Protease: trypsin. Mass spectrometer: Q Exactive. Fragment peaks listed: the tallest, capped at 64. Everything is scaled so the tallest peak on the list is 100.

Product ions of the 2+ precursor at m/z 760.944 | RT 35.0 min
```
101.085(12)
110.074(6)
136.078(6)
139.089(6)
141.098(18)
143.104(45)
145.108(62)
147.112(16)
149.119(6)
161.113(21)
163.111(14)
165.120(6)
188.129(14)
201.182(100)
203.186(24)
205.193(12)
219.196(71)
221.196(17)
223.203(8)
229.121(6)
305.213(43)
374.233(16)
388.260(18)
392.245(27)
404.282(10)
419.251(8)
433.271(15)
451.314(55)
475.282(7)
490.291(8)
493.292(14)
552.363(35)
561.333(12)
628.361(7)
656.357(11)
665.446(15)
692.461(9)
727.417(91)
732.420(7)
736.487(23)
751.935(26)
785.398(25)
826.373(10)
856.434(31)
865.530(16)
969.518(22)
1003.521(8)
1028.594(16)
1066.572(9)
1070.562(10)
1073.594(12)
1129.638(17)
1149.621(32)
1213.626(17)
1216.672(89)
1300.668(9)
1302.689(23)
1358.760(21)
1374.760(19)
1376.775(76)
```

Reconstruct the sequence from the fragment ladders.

The precursor ion (m/z 760.944, charge 2+) has a neutral mass of 1519.873 Da.

y-ion ladder, read starting at the C-terminus, from H2O plus a proton (19.018):
y1 451.314: +432.296 = K(+304.21)
y2 552.363: +101.049 = T
y3 665.446: +113.083 = L/I
y4 736.487: +71.041 = A
y5 865.530: +129.043 = E
y6 1028.594: +163.064 = Y
y7 1129.638: +101.044 = T
The gap from the last y ion to the whole peptide (MH+) is 391.24, which corresponds to S with the terminal +304.21

b series from the N-terminal end, starting value H+ (1.007):
b1 392.245: +391.238 = S with the terminal +304.21
b2 493.292: +101.047 = T
b3 656.357: +163.065 = Y
b4 785.398: +129.041 = E
b5 856.434: +71.036 = A
b6 969.518: +113.084 = L/I
b7 1070.562: +101.044 = T
Subtracting water and the last b ion from MH+: 432.31 = K(+304.21)

Assigned peptide [+304.2054]-STYEAITK[+304.2054], theoretical mass 1519.871 Da. Note that the steps do not separate L from I.

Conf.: 0.99
Fragment ions: y1 at 451.314, y2 at 552.363, y3 at 665.446, y4 at 736.487, y5 at 865.530, y5^2 at 433.271, y6 at 1028.594, y7 at 1129.638, b1 at 392.245, b2 at 493.292, b3 at 656.357, b4 at 785.398, b5 at 856.434, b6 at 969.518, b7 at 1070.562, b2-H2O at 475.282, a3 at 628.361, p-H2O^2 at 751.935, imm Y at 136.078, tag ion at 305.213